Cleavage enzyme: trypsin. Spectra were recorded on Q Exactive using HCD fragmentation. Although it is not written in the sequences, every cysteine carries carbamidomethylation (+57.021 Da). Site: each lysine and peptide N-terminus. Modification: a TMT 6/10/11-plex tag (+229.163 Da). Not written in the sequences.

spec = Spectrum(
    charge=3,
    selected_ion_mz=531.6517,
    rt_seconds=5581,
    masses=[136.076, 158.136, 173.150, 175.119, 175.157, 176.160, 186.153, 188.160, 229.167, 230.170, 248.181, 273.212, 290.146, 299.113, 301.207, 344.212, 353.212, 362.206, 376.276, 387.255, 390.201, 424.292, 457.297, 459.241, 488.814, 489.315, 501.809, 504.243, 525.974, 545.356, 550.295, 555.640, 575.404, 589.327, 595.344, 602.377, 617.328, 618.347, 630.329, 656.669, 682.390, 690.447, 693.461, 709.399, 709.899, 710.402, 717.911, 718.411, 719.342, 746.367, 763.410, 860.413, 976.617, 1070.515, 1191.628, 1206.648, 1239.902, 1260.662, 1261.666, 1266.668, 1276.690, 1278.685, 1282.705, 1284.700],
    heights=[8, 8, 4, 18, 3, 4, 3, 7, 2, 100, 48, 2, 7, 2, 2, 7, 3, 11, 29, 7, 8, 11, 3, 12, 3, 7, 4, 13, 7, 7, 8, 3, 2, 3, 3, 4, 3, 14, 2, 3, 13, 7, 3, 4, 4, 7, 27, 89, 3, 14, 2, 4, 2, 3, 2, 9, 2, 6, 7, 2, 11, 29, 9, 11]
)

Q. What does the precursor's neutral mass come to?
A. By the relation M = (m/z − 1.00728) × 3, M is 1591.933 Da.

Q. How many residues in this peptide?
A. It has 7 residues.

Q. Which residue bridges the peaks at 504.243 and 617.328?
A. The difference is 113.085, which corresponds to leucine or isoleucine (L/I), residue mass 113.084.

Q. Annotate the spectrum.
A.
| m/z | ion |
|---|---|
| 230.170 | intact tag |
| 376.276 | y1 |
| 746.367 | b4 |
| 504.243 | b2 |
| 424.292 | y3^2 |
| 362.206 | a1 |
| 390.201 | b1 |
| 545.356 | y5^2 |
| 525.974 | precursor-NH3^3 |
| 860.413 | b5 |
| 602.377 | y6^2 |
| 488.814 | y4^2 |
| 617.328 | b3 |
| 589.327 | a3 |
| 976.617 | y4 |

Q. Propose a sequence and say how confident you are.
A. CNLENKK (confidence 0.99)

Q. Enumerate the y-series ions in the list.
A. y1, y3, y4, y5 and y6.

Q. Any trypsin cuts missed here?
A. Cleavage did not occur after K6; the total is 1.

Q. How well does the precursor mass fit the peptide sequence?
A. Compared with the calculated m/z (531.6514), the error amounts to +0.5 ppm.